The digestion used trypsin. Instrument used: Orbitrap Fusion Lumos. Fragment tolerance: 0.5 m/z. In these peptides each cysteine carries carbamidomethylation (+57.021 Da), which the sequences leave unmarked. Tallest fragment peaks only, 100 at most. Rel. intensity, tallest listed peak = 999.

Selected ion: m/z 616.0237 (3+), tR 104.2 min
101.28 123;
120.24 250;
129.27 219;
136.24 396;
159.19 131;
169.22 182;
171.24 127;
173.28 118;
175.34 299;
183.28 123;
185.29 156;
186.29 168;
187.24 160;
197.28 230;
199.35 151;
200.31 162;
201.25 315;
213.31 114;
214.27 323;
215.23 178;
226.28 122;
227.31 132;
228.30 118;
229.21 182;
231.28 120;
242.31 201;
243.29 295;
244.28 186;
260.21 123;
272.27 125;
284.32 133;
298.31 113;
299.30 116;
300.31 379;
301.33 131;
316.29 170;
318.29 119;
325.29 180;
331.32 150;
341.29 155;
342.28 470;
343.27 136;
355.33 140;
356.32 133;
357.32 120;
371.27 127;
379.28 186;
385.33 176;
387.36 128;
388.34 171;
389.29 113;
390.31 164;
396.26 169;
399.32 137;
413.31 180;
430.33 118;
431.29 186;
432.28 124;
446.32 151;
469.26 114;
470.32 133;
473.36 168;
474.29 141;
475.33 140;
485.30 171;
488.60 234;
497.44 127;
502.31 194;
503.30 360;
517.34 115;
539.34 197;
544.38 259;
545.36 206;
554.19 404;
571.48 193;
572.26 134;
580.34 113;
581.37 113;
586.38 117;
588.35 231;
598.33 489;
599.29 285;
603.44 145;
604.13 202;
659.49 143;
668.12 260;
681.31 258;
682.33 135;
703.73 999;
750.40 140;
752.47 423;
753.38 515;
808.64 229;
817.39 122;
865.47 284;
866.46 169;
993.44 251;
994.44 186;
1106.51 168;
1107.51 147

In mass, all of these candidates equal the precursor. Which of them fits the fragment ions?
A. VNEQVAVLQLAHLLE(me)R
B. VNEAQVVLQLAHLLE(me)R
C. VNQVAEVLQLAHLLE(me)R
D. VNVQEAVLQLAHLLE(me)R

C (VNQVAEVLQLAHLLE(me)R). Matches (b and y ions) = 18 for A, 18 for B, 21 for C and 18 for D.

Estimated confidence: probable
Matched peaks: 175.34: y1 +R | 318.29: y2 +E(me) | 431.29: y3 +L | 544.38: y4 +L | 681.31: y5 +H | 752.47: y6 +A | 865.47: y7 +L | 497.44: y8++ +Q | 554.19: y9++ +L | 603.44: y10++ +V | 668.12: y11++ +E | 703.73: y12++ +A | 753.38: y13++ +V | 214.27: b2 +VN | 342.28: b3 +Q | 413.31: y3-H2O or a4 | 682.33: y5 isotope | 866.46: y7 isotope